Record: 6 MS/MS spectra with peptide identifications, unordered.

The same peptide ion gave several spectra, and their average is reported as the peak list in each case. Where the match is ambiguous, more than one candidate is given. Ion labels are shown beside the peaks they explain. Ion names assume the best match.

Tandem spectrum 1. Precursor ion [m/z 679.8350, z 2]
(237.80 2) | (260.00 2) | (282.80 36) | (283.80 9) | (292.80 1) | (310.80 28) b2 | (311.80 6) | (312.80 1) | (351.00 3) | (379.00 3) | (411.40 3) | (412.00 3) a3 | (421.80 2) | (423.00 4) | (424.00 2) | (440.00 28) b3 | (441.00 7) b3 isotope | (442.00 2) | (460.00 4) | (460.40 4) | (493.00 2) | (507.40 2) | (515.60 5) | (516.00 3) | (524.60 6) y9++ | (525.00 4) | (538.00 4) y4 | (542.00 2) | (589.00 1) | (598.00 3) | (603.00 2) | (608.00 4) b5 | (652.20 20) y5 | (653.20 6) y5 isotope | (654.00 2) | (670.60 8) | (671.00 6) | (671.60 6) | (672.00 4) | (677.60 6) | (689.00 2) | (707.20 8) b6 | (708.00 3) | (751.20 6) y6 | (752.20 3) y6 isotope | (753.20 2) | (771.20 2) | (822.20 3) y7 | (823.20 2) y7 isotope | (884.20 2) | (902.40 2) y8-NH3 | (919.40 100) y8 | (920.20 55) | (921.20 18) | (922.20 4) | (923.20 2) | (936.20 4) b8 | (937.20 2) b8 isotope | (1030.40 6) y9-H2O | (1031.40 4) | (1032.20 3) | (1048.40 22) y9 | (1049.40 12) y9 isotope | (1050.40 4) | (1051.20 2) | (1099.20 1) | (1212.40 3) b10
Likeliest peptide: YFEPAVNDYLK - 99%
Mods: none; Cleavages seen: 8 of 10; Stretches of unproven order: Y1-F2, Y9-L10

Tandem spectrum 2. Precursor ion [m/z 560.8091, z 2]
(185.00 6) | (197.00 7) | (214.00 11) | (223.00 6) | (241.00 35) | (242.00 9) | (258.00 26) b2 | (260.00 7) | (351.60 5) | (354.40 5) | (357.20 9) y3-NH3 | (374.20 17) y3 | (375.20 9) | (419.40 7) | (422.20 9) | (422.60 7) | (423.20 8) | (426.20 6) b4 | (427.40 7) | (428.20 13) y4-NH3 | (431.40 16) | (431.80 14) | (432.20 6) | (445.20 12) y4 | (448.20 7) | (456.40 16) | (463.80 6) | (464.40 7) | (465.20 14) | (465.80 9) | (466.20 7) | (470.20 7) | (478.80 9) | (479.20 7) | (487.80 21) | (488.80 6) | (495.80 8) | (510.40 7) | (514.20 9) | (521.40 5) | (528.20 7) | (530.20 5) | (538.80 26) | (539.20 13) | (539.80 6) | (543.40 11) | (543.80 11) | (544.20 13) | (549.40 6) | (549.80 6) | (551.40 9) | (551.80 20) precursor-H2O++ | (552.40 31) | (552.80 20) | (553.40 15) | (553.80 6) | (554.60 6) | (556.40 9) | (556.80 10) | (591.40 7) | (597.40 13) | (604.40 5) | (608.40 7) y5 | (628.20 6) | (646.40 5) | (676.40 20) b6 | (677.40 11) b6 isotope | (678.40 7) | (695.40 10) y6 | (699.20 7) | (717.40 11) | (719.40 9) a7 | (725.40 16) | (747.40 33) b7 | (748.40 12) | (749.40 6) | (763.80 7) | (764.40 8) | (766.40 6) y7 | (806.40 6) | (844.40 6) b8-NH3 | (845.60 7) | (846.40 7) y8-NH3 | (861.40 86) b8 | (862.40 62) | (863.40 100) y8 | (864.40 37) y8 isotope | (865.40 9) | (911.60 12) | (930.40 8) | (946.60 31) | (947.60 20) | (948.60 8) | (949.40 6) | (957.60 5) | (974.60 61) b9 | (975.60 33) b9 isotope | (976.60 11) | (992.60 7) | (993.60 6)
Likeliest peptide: TRPASYANIK - 99%
Mods: none; Cleavages seen: 8 of 9; Stretches of unproven order: T1-R2

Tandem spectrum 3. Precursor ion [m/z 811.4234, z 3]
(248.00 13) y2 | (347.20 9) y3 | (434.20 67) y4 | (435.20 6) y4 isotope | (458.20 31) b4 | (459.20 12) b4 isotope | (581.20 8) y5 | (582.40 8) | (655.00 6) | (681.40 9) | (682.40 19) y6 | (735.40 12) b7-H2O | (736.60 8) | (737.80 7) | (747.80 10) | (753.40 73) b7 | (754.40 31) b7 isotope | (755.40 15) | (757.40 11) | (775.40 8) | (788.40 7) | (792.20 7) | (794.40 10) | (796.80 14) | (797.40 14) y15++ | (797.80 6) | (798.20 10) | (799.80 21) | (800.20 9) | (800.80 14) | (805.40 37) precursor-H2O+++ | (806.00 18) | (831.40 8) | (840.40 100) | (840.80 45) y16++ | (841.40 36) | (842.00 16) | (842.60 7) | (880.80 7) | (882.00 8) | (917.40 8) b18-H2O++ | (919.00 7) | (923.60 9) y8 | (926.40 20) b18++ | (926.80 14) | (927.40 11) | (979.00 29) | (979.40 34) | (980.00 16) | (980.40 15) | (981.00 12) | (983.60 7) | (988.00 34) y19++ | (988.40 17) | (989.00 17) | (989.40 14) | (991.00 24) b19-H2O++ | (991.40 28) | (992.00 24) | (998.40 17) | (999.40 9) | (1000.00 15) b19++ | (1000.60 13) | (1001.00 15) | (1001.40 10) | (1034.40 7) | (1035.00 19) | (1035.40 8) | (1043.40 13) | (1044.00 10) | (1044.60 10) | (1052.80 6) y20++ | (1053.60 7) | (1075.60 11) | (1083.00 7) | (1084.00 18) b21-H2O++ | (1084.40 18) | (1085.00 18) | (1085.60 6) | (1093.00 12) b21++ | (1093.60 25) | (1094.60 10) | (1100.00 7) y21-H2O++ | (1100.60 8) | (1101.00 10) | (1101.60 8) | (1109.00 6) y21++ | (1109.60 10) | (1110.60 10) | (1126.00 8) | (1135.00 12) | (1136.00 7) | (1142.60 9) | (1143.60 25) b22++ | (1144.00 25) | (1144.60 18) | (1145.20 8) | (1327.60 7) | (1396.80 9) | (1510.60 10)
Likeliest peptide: SQLEPVVSPGSADLELQTFSVTK - 99%
Mods: none; Cleavages seen: 12 of 22; Stretches of unproven order: S1-Q2, P5-V7, P9-E15, L16-Q17

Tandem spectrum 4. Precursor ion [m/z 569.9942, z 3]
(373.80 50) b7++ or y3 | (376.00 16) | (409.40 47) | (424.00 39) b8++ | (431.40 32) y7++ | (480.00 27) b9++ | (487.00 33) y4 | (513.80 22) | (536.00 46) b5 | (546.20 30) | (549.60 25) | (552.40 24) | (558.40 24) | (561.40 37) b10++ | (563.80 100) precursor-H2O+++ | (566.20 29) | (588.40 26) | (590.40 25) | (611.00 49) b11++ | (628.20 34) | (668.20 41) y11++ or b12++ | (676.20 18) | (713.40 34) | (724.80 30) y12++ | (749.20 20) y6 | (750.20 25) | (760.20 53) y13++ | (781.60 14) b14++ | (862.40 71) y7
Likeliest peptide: TSALYNPVIYVLLNK - 90%; else SSSIFNPIIYVLLNK - 5%
More than one sequence is compatible with the scan.
Mods: none; Cleavages seen: 8 of 14; Stretches of unproven order: T1-S2, L4-Y5, N6-V8, L12-N14

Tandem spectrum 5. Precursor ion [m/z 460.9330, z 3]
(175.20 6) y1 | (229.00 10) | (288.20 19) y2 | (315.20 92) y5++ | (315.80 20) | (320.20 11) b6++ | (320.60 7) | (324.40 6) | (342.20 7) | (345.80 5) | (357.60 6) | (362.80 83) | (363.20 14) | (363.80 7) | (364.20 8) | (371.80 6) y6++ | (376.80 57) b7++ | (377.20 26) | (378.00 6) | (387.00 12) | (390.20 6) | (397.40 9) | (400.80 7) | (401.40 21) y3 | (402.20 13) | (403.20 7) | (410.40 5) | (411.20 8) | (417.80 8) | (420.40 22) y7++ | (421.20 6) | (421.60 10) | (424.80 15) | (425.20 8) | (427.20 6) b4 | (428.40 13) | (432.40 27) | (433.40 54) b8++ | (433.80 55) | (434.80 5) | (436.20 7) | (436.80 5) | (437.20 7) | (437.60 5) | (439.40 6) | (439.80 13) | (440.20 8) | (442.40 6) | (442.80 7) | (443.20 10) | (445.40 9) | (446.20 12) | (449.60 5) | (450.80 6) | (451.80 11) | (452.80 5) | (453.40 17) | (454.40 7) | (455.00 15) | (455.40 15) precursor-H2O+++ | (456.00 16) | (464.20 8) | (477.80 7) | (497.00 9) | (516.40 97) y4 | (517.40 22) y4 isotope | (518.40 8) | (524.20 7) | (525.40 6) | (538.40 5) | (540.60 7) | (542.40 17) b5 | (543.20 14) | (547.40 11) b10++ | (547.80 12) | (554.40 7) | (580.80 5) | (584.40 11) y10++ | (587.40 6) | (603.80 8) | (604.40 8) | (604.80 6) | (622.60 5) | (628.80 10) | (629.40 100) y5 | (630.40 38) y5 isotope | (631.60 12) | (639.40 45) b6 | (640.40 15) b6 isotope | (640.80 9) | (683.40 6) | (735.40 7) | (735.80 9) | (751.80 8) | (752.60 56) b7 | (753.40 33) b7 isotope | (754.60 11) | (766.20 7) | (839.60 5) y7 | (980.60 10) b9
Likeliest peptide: VNNVDPILDILR - 99%
Mods: none; Cleavages seen: 9 of 11; Stretches of unproven order: V1-N2, N3-V4

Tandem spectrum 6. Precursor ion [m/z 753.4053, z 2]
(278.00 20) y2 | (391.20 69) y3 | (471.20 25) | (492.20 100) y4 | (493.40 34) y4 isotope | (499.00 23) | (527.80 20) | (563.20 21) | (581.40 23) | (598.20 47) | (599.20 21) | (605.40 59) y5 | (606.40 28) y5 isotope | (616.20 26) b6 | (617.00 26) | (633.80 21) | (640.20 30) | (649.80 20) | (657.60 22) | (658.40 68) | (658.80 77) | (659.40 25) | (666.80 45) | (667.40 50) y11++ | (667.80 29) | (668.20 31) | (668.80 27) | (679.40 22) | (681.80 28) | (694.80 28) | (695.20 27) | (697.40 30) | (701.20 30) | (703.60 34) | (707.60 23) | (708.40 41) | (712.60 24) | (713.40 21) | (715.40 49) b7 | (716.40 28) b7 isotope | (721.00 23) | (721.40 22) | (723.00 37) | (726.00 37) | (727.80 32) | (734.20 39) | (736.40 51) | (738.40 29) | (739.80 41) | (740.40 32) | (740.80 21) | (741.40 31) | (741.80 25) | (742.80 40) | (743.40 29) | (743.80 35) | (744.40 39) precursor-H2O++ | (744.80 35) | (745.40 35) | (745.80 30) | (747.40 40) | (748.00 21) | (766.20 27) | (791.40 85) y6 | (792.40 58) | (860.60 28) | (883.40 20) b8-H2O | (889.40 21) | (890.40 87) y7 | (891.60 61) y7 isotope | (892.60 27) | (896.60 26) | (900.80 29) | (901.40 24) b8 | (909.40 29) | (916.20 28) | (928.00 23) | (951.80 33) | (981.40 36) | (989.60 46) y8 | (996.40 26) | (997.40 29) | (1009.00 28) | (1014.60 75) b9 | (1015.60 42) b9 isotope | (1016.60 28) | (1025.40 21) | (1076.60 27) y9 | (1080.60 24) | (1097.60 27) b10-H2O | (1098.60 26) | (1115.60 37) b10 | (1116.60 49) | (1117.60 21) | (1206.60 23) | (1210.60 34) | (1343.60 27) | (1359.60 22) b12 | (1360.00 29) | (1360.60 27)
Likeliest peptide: TAQESVVWLTLMK - 99%
Mods: none; Cleavages seen: 10 of 12; Stretches of unproven order: T1-A2, Q3-E4

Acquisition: The analysed material came from Danio rerio. Fragmentation | CID. Expect fragment mass errors of up to 0.5 m/z.